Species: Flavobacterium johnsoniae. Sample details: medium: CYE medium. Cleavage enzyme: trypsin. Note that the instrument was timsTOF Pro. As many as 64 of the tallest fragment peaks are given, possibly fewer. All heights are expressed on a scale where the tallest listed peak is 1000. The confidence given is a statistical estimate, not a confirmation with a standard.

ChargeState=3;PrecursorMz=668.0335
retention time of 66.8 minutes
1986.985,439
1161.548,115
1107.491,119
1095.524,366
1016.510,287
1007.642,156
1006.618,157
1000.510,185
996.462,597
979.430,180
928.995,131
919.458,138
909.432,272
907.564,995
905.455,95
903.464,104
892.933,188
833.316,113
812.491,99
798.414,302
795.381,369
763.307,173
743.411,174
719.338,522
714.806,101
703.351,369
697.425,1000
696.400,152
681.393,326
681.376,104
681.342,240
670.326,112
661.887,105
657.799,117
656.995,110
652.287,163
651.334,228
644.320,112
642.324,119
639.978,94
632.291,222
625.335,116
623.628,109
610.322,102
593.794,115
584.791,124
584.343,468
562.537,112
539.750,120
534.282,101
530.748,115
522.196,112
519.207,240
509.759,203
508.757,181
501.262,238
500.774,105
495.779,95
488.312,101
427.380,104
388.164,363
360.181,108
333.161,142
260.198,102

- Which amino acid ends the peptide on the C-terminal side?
  K (lysine).

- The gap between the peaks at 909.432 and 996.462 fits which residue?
  Difference 87.030, in line with serine (S) (residue mass 87.032).

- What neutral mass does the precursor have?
  In daltons, 2001.079, from (m/z − 1.00728) × 3.

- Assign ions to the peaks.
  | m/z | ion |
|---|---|
| 697.425 | b6 |
| 907.564 | b8 |
| 996.462 | y8 |
| 584.343 | b5 |
| 795.381 | y6 |
| 1095.524 | y9 |
| 798.414 | b14^2 |
| 909.432 | y7 |
| 681.342 | y5 |
| 979.430 | y8-NH3 |
| 1006.618 | b9 |
| 539.750 | y9-NH3^2 |
| 625.335 | PIVSNN internal |
| 644.320 | y11-H2O^2 |
| 260.198 | y2 |

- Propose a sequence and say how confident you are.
  IKENVLPIVSNNC(cam)NFIK
Estimated probability: 99%
Probably co-isolated: C(cam)NLMLDKIPTVPM(ox)AQEK (3+), giving b3 388.164, b4 519.207, b5 632.291, y6 719.338, y8 919.458, y9 1016.510